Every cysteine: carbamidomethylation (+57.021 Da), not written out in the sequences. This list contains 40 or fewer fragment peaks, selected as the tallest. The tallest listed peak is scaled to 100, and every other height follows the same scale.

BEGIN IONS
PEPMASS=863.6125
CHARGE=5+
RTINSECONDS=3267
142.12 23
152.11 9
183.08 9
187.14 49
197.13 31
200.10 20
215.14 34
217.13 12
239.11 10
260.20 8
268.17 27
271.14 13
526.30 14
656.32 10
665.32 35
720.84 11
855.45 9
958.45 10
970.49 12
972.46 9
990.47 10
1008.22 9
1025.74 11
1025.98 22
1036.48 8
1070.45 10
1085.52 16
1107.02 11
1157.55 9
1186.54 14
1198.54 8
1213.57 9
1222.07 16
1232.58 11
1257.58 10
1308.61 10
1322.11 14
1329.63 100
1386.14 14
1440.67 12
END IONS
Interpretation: LTAAQALTHPFFEPFRDPEEETEAQQPFDDSLEHEKL with an M+1 precursor
P(correct): 30%
Also possible: LTAAQALTHPFFEPFRDPEEETEAQQ(+0.98)PFDDSLEHEKL (10%); LTAAQALTHPFFEPFRDPEEETEAQ(+0.98)QPFDDSLEHEKL (10%); LTAAQ(+0.98)ALTHPFFEPFRDPEEETEAQQPFDDSLEHEKL (5%); another sequence or form (45%)
Ions assigned (top candidate):
| m/z | ion |
|---|---|
| 1329.63 | y11 |
| 187.14 | a2 |
| 665.32 | y11(2+) |
| 215.14 | b2 |
| 197.13 | b2-H2O |
| 268.17 | b3-H2O |
| 200.10 | internal AQ |
| 1085.52 | y9 |
| 1386.14 | y23-H2O(2+) |
| 526.30 | y4 |
| 271.14 | internal AAQ |
| 970.49 | y8 |
| 1440.67 | y12-NH3 |
| 720.84 | y12-NH3(2+) |
| 1232.58 | y10 |
| 656.32 | y11-H2O(2+) |
| 239.11 | internal TH |
| 855.45 | y7 |
| 260.20 | y2 |

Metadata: Sample source (organism): Homo sapiens. Fragmented using HCD.